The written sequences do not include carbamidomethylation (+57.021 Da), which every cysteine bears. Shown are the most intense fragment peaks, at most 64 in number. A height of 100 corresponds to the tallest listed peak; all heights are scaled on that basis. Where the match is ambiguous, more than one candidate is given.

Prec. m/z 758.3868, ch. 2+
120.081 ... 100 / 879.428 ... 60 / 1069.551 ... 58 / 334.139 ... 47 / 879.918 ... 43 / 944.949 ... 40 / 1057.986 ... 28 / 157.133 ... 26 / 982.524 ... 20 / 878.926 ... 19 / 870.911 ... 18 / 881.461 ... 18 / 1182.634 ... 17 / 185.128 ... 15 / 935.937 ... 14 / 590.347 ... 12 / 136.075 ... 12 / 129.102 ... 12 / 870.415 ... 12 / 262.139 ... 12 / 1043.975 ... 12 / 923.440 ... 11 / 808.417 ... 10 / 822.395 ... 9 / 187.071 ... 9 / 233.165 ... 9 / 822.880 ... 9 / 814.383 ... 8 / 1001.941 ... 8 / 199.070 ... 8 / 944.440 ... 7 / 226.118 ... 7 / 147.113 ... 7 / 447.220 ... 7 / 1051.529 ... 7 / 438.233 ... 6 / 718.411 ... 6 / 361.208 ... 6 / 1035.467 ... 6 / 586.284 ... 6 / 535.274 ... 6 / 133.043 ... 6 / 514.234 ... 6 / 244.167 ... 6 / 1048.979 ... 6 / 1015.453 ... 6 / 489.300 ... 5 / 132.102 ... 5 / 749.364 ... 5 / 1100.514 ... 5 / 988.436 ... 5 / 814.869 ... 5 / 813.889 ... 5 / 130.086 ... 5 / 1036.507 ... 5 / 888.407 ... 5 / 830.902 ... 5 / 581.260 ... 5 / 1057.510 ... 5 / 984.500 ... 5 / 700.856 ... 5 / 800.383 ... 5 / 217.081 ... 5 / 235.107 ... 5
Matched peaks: [(147.11, "y1 +K"), (262.14, "y2 +D"), (361.21, "y3 +V"), (489.30, "y4 +K"), (590.35, "y5 +T"), (718.41, "y6 +Q"), (881.46, "y7 +Y"), (982.52, "y8 +T"), (1069.55, "y9 +S"), (535.27, "y9++"), (1182.63, "y10 +L"), (187.07, "b2 +AD"), (334.14, "b3 +F"), (447.22, "b4 +L"), (129.10, "y1-H2O"), (130.09, "y1-NH3"), (1051.53, "y9-H2O"), (120.08, "F immonium"), (136.08, "Y immonium")]
Peptide: ADFLSTYQTKVDK
Estimated confidence: very strong
Mods: none
Formula: C68H106N16O23
Explained intensity: 42%
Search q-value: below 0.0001
Protein match: Fibrinogen gamma chain (FGG, P02679)
Protein positions: 52-64
Species: Homo sapiens
Cleavage: one end was not made by the enzyme

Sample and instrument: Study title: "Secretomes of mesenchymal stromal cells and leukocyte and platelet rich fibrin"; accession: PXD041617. Source organism: Homo sapiens. Conditions of this sample: material: L-PRF conditioned medium; extract: conditioned medium, 3 kDa ultrafiltration. The protease here was trypsin. Peptides were fragmented with HCD and the spectra were recorded on LTQ Orbitrap Elite.